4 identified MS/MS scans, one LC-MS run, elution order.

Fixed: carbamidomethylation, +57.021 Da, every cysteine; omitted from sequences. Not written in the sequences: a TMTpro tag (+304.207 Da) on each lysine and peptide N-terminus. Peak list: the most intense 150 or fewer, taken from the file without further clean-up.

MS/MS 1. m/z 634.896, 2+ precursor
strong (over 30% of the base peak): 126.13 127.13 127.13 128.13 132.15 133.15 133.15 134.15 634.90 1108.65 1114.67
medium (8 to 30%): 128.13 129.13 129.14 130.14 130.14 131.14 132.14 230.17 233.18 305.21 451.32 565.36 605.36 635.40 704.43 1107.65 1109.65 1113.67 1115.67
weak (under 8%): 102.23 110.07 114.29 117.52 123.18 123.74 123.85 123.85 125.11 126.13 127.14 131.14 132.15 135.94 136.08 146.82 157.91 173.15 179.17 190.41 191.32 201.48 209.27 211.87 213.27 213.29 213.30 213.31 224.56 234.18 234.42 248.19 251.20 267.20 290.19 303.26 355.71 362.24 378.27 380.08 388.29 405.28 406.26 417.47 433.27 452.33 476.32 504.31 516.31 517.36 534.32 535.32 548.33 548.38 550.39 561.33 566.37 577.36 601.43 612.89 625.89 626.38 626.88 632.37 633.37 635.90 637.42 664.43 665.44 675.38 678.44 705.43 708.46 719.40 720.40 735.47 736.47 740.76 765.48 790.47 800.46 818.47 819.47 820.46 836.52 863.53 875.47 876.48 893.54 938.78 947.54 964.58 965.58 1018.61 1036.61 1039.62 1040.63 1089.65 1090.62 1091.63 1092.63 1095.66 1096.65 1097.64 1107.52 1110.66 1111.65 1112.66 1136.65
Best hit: QAGASVK
Confidence: 99%
Other candidates: none close
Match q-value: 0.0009
Residues whose order the peaks leave open: none
Peak assignments: 134.15 (tag reporter) | 127.13 (tag reporter) | 133.15 (tag reporter) | 133.15 (tag reporter) | 126.13 (tag reporter) | 127.13 (tag reporter) | 132.15 (tag reporter) | 634.90 (prec++) | 128.13 (tag reporter) | 132.14 (tag reporter) | 131.14 (tag reporter) | 635.40 (prec++ iso1) | 128.13 (tag reporter) | 451.32 (y1) | 129.13 (tag reporter) | 130.14 (tag reporter) | 129.14 (tag reporter) | 130.14 (tag reporter) | 305.21 (cleaved tag) | 131.14 (tag reporter) | 433.27 (b1) | 818.47 (b6) | 504.31 (b2) | 836.52 (y6) | 765.48 (y5) | 632.37 (b4) | 719.40 (b5) | 637.42 (y3) | 819.47 (b6 iso1) | 550.39 (y2) | 800.46 (b6-H2O) | 635.90 (prec++ iso2) | 561.33 (b3) | 452.33 (y1 iso1) | 625.89 (prec-H2O++) | 790.47 (a6) | 626.38 (prec-NH3++) | 127.14 (tag reporter) | 405.28 (a1) | 633.37 (b4 iso1) | 126.13 (tag reporter) | 708.46 (y4) | 720.40 (b5 iso1) | 626.88 (prec-NH3++ iso1) | 476.32 (a2) | 132.15 (tag reporter)

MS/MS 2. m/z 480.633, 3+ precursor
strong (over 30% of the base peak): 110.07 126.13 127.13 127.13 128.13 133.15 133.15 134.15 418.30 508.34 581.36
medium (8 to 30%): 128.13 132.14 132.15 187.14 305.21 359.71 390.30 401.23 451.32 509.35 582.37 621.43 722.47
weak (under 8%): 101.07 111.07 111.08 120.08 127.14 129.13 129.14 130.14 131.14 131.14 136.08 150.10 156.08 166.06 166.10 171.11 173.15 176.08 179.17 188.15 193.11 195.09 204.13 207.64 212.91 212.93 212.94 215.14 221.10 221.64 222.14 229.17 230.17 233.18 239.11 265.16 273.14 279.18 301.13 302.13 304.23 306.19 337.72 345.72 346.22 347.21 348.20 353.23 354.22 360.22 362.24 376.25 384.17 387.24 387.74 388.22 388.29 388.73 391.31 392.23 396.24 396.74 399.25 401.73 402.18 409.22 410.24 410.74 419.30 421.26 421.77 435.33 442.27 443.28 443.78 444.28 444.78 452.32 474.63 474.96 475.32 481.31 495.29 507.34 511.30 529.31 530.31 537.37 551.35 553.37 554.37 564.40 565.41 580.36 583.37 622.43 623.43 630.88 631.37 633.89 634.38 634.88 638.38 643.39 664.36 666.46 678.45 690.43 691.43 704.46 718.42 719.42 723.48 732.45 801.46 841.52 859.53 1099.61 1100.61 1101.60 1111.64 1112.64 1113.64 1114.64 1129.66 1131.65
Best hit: LYHTLGK
Confidence: 99%
Other candidates: none close
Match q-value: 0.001
Residues whose order the peaks leave open: none
Peak assignments: 110.07 (Imm-H) | 581.36 (b2) | 127.13 (tag reporter) | 134.15 (tag reporter) | 126.13 (tag reporter) | 133.15 (tag reporter) | 418.30 (b1) | 508.34 (y2) | 128.13 (tag reporter) | 133.15 (tag reporter) | 127.13 (tag reporter) | 132.15 (tag reporter) | 621.43 (y3) | 582.37 (b2 iso1) | 132.14 (tag reporter) | 187.14 (TL-CO internal) | 451.32 (y1) | 128.13 (tag reporter) | 359.71 (b3++) | 401.23 (b4-H2O++) | 722.47 (y4) | 305.21 (cleaved tag) | 390.30 (a1) | 509.35 (y2 iso1) | 553.37 (a2) | 410.24 (b4++) | 136.08 (Imm-Y) | 419.30 (b1 iso1) | 129.13 (tag reporter) | 401.73 (b4-H2O++ iso1) | 111.08 (Imm-H iso1) | 622.43 (y3 iso1) | 360.22 (b3++ iso1) | 301.13 (YH internal) | 718.42 (b3) | 239.11 (HT internal) | 723.48 (y4 iso1) | 452.32 (y1 iso1) | 421.26 (y5-H2O++) | 410.74 (b4++ iso1) | 131.14 (tag reporter) | 221.10 (HT-H2O internal) | 690.43 (a3) | 554.37 (a2 iso1) | 131.14 (tag reporter) | 273.14 (YH-CO internal) | 474.96 (prec-NH3+++) | 188.15 (TL-CO internal iso1) | 129.14 (tag reporter) | 719.42 (b3 iso1) | 474.63 (prec-H2O+++) | 583.37 (b2 iso2) | 704.46 (y4-H2O) | 353.23 (y4-NH3++) | 215.14 (TL internal) | 391.31 (a1 iso1) | 841.52 (y5-H2O) | 402.18 (YHT internal) | 691.43 (a3 iso1) | 171.11 (LG internal) | 421.77 (y5-H2O++ iso1) | 130.14 (tag reporter) | 127.14 (tag reporter) | 801.46 (b4-H2O) | 384.17 (YHT-H2O internal) | 302.13 (YH internal iso1) | 623.43 (y3 iso2) | 859.53 (y5) | 409.22 (HTLG internal) | 495.29 (b6++)

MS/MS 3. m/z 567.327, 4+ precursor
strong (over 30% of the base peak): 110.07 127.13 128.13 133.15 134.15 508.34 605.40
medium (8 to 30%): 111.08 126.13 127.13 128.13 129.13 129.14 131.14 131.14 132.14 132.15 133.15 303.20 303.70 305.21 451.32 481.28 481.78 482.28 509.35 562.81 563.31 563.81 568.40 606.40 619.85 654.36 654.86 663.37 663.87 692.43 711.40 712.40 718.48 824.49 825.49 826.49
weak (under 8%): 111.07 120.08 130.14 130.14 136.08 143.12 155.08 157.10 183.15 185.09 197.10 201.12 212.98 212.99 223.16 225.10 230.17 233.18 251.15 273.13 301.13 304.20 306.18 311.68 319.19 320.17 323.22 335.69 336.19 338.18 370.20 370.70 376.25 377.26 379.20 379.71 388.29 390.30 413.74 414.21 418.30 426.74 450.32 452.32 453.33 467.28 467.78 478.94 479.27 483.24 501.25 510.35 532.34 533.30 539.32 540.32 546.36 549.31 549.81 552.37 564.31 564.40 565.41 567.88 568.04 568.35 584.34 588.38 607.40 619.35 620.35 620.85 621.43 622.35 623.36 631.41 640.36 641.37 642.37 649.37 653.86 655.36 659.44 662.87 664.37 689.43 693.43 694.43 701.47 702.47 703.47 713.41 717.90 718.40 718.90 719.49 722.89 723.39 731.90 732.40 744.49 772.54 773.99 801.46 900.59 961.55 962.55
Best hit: AYTALHYLSHLSPGK
Confidence: 99%
Other candidates: none close
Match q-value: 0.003
Residues whose order the peaks leave open: H10-L11
Peak assignments: 110.07 (Imm-H) | 508.34 (y2) | 605.40 (y3) | 134.15 (tag reporter) | 133.15 (tag reporter) | 127.13 (tag reporter) | 128.13 (tag reporter) | 133.15 (tag reporter) | 132.15 (tag reporter) | 303.20 (y3++) | 127.13 (tag reporter) | 451.32 (y1) | 126.13 (tag reporter) | 129.13 (tag reporter) | 132.14 (tag reporter) | 128.13 (tag reporter) | 606.40 (y3 iso1) | 825.49 (b5 iso1) | 131.14 (tag reporter) | 824.49 (b5) | 129.14 (tag reporter) | 131.14 (tag reporter) | 711.40 (b4) | 509.35 (y2 iso1) | 712.40 (b4 iso1) | 481.28 (b6++) | 303.70 (y3++ iso1) | 692.43 (y4) | 111.08 (Imm-H iso1) | 562.81 (b7++) | 305.21 (cleaved tag) | 826.49 (b5 iso2) | 130.14 (tag reporter) | 452.32 (y1 iso1) | 693.43 (y4 iso1) | 136.08 (Imm-Y) | 640.36 (b3) | 376.25 (b1) | 130.14 (tag reporter) | 607.40 (y3 iso2) | 653.86 (b9-H2O++) | 539.32 (b2) | 641.37 (b3 iso1) | 713.41 (b4 iso2) | 619.35 (b8++) | 251.15 (LH internal) | 304.20 (y3++ iso2) | 622.35 (b3-H2O) | 338.18 (LSH internal) | 157.10 (SP-CO internal) | 197.10 (SH-CO internal) | 662.87 (b9++) | 510.35 (y2 iso2) | 301.13 (HY internal) | 623.36 (b3-H2O iso1) | 540.32 (b2 iso1) | 225.10 (SH internal) | 223.16 (LH-CO internal) | 694.43 (y4 iso2) | 273.13 (HY-CO internal) | 962.55 (b6 iso1) | 642.37 (b3 iso2) | 320.17 (LSH-H2O internal) | 377.26 (b1 iso1) | 961.55 (b6) | 155.08 (PG internal) | 201.12 (LS internal) | 414.21 (LHY internal) | 185.09 (SP internal) | 501.25 (HYLS internal) | 453.33 (y1 iso2)

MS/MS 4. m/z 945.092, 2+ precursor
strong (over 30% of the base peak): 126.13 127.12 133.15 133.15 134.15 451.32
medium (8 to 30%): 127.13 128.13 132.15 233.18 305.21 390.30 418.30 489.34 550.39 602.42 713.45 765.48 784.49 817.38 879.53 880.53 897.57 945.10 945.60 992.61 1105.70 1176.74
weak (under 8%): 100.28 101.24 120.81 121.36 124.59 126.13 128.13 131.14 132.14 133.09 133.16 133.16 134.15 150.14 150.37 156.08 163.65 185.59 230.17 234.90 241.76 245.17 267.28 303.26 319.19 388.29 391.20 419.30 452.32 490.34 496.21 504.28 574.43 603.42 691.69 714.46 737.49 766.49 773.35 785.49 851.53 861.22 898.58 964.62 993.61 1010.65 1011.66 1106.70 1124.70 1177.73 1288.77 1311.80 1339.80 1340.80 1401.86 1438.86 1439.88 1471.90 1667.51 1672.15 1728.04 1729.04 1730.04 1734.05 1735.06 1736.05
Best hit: LALYNLLAYVK
Confidence: 99%
Other candidates: none close
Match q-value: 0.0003
Residues whose order the peaks leave open: none
Peak assignments: 134.15 (tag reporter) | 133.15 (tag reporter) | 127.12 (tag reporter) | 126.13 (tag reporter) | 451.32 (y1) | 133.15 (tag reporter) | 127.13 (tag reporter) | 418.30 (b1) | 489.34 (b2) | 602.42 (b3) | 879.53 (b5) | 992.61 (b6) | 713.45 (y3) | 784.49 (y4) | 1105.70 (b7) | 1176.74 (b8) | 945.60 (prec++ iso1) | 897.57 (y5) | 550.39 (y2) | 765.48 (b4) | 128.13 (tag reporter) | 390.30 (a1) | 305.21 (cleaved tag) | 945.10 (prec++) | 132.15 (tag reporter) | 880.53 (b5 iso1) | 1106.70 (b7 iso1) | 993.61 (b6 iso1) | 1339.80 (b9) | 452.32 (y1 iso1) | 131.14 (tag reporter) | 1177.73 (b8 iso1) | 714.46 (y3 iso1) | 964.62 (a6) | 603.42 (b3 iso1) | 1010.65 (y6) | 785.49 (y4 iso1) | 1438.86 (b10) | 132.14 (tag reporter) | 1340.80 (b9 iso1) | 1124.70 (y7) | 126.13 (tag reporter) | 766.49 (b4 iso1) | 490.34 (b2 iso1) | 128.13 (tag reporter) | 574.43 (a3) | 898.58 (y5 iso1) | 419.30 (b1 iso1) | 391.20 (LYN internal) | 851.53 (a5) | 133.16 (tag reporter) | 1311.80 (a9) | 504.28 (LYNL internal) | 1011.66 (y6 iso1) | 737.49 (a4) | 134.15 (tag reporter) | 133.16 (tag reporter)

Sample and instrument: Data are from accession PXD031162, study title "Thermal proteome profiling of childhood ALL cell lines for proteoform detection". Species of origin: Homo sapiens. Conditions of this sample: material: cells; health: childhood B cell precursor acute lymphoblastic leukemia; extract: soluble protein after heat treatment; fraction: 57. Proteins were cut into peptides with trypsin. Fragmentation was carried out by HCD, with Q Exactive HF as the instrument.